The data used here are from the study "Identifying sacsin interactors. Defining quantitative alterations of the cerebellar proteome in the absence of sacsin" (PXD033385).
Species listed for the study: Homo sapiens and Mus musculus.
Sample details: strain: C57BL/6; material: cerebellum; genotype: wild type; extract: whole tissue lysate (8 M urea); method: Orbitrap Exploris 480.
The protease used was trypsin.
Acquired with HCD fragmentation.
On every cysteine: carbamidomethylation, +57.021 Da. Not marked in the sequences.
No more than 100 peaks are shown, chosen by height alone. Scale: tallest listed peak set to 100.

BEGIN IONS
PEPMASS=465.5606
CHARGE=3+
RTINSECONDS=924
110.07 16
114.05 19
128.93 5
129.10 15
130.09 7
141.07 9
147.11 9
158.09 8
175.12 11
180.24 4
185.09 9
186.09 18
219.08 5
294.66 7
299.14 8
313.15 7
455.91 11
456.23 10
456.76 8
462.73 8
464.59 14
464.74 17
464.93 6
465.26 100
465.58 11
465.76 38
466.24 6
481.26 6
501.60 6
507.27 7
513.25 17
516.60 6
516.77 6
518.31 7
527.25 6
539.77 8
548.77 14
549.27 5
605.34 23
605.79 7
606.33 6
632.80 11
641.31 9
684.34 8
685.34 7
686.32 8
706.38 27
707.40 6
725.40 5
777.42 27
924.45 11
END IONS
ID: (+42.01)-AANATM(+15.99)ATSGSARK [very high, 99%]
Theoretical neutral mass: 1393.6620 Da; Backbone bonds with an ion: 10 of 13; Protein: Eukaryotic initiation factor 4A-III (Eif4a3, Q91VC3); Position in protein: 2-15; Protein's organism: Mus musculus; Precursor neutral mass: 1393.660 Da; Order not shown by the fragments: G10-R13
Fragment ions: b(1) at 114.05, y(1)-H2O at 129.10, y(1)-NH3 at 130.09, y(1) at 147.11, int. AN-CO at 158.09, b(2) at 185.09, int. AN at 186.09, int. M(+15.99)A at 219.08, b(3) at 299.14, y(9)²⁺ at 462.73, y(10)-CH4SO²⁺ at 481.26, y(10)²⁺ at 513.25, y(11)-CH4SO²⁺ at 516.77, y(5) at 518.31, y(11)-H2O²⁺ at 539.77, y(11)²⁺ at 548.77, y(11)²⁺ 13C at 549.27, y(6) at 605.34, y(12)²⁺ at 605.79, y(13)-NH3²⁺ at 632.80, y(13)²⁺ at 641.31, y(7) at 706.38, y(8) at 777.42, y(9) at 924.45